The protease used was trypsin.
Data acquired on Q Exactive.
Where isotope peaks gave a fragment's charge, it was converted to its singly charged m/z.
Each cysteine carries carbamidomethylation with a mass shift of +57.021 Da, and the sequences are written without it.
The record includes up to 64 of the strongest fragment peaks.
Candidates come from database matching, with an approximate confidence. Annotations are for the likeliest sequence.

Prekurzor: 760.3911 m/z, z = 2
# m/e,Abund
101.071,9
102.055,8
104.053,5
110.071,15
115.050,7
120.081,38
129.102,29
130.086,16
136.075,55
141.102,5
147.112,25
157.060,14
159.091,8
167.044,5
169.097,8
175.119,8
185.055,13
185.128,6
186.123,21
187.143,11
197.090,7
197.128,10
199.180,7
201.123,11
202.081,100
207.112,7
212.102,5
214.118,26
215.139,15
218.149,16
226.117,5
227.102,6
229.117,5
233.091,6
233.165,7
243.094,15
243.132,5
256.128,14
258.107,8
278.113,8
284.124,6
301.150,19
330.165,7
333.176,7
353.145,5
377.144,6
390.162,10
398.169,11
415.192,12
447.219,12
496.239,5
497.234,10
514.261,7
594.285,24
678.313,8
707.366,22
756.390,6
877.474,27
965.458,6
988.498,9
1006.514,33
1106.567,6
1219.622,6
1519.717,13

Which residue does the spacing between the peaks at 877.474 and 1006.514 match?
The match is glutamate (E): gap 129.040, residue mass 129.043.

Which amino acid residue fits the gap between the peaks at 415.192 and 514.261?
The spacing of 99.069 matches valine (V), whose residue mass is 99.068.

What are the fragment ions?
  202.08 b2
  120.08 imm. F
  1006.51 y9
  129.10 y1-H2O
  877.47 y8
  214.12 int. NV
  147.11 y1
  594.29 y5
  707.37 y6
  186.12 int. NV-CO
  301.15 b3
  130.09 y1-NH3
  218.15 y2
  185.06 b2-NH3
  415.19 b4
  447.22 y4
  201.12 y2-NH3
  398.17 b4-NH3
  497.23 b5-NH3
  988.50 y9-H2O
  102.06 imm. E
  333.18 y3
  514.26 b5
  377.14 int. FND
  1219.62 y11
  284.12 b3-NH3
  229.12 int. VE

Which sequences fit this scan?
SNVNVEGIIFNDAK
Conf.: 0.99

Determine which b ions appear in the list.
b2, b3, b4 and b5.